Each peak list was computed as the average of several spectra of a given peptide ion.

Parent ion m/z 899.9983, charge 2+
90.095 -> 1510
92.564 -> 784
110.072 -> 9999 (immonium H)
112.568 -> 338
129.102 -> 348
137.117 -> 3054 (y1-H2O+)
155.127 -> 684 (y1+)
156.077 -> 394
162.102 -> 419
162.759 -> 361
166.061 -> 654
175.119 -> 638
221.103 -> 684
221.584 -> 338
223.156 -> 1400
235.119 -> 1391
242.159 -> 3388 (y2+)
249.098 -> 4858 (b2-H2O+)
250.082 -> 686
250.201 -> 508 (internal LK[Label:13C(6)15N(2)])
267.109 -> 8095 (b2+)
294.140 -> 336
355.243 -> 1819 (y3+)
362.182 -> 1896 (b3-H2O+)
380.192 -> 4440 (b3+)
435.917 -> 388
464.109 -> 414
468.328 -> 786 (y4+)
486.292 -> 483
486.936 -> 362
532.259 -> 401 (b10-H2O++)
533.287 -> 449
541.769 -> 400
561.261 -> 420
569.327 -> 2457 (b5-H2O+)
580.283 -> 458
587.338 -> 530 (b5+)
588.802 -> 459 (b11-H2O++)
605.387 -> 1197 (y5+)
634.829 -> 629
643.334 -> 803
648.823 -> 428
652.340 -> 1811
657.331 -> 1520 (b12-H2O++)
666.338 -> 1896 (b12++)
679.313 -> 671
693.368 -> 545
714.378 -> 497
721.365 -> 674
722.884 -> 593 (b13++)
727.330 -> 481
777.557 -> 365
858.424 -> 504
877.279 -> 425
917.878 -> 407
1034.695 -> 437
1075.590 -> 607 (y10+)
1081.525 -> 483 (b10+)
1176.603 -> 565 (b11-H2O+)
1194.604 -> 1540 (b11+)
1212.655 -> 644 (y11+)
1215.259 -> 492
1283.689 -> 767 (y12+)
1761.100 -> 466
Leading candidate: EHLK[Label:13C(6)15N(2)]AHGGENIHIISK[Label:13C(6)15N(2)], high
Molecular formula: C66[13C]12H127N21[15N]4O23; Calculated monoisotopic mass: 1797.9821 Da; Protein: Pyruvate kinase I (pykF, P0AD61); Residues: 205-220; Organism: Escherichia coli

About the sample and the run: The origin of the sample is Escherichia coli. The technique used to fragment the peptides was HCD.